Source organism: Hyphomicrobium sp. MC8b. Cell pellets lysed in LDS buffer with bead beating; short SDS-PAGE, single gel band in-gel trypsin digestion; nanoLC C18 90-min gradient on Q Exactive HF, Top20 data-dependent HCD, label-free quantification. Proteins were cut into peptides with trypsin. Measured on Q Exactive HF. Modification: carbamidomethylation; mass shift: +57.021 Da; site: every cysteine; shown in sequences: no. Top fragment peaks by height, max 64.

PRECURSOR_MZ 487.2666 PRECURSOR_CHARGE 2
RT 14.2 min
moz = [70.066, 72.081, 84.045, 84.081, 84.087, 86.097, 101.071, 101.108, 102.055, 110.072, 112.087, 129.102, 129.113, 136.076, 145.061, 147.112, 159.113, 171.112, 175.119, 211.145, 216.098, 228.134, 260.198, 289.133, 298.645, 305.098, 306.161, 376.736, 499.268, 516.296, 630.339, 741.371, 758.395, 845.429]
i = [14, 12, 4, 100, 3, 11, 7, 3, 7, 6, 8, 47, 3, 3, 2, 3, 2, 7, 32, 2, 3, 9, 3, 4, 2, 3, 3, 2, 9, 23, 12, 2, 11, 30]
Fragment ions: {"y1": 175.12, "y2": 306.16, "y4": 516.30, "y5": 630.34, "y6": 758.40, "y7": 845.43, "y2-NH3": 289.13, "y4-NH3": 499.27, "y6-NH3": 741.37, "a1": 101.11, "imm P": 70.07, "imm Q-NH3": 84.05, "imm K-NH3": 84.08, "imm L/I": 86.10, "imm Q": 101.07, "imm R-NH3": 112.09, "imm R": 129.11}
Likeliest peptide: KSQNPLMR
Estimated probability: 99%
PTMs: none; Theoretical neutral mass: 972.5175 Da; Share of listed intensity explained: 70%; Cleavages seen: 6 of 7; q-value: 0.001; Order not shown by the fragments: P5-L6